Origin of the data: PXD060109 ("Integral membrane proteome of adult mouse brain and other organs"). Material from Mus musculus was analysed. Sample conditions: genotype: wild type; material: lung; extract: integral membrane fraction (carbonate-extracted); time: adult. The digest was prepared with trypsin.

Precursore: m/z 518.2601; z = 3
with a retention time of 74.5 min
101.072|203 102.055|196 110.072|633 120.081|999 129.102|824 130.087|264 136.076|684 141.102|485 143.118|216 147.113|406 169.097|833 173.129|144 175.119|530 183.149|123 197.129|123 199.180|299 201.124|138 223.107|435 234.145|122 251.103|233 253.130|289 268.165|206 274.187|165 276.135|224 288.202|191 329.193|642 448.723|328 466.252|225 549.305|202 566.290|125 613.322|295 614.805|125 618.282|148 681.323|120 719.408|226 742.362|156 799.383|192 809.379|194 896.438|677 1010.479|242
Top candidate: PAVFQNPGEFHPGR
Certainty: high, 99%
Precursor error: +0.1 ppm
Bonds covered: 10 of 13
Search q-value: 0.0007
Source protein: Cytochrome P450 2S1 (Cyp2s1, Q9DBX6)
Protein positions: 404-417
Order taken from the database: P1-A2, F4-Q5, P12-G13
Peaks accounted for:
101.072|203[imm(Q)] 102.055|196[imm(E)] 110.072|633[imm(H)] 120.081|999[imm(F)] 129.102|824[none] 130.087|264[none] 136.076|684[none] 141.102|485[a2] 143.118|216[none] 147.113|406[none] 169.097|833[b2] 173.129|144[none] 175.119|530[y1] 183.149|123[none] 197.129|123[none] 199.180|299[none] 201.124|138[none] 223.107|435[none] 234.145|122[none] 251.103|233[none] 253.130|289[none] 268.165|206[b3] 274.187|165[none] 276.135|224[int(FQ)] 288.202|191[none] 329.193|642[y3] 448.723|328[y8++] 466.252|225[y4] 549.305|202[none] 566.290|125[none] 613.322|295[y5] 614.805|125[none] 618.282|148[none] 681.323|120[b13-NH3++] 719.408|226[none] 742.362|156[y6] 799.383|192[y7] 809.379|194[none] 896.438|677[y8] 1010.479|242[y9]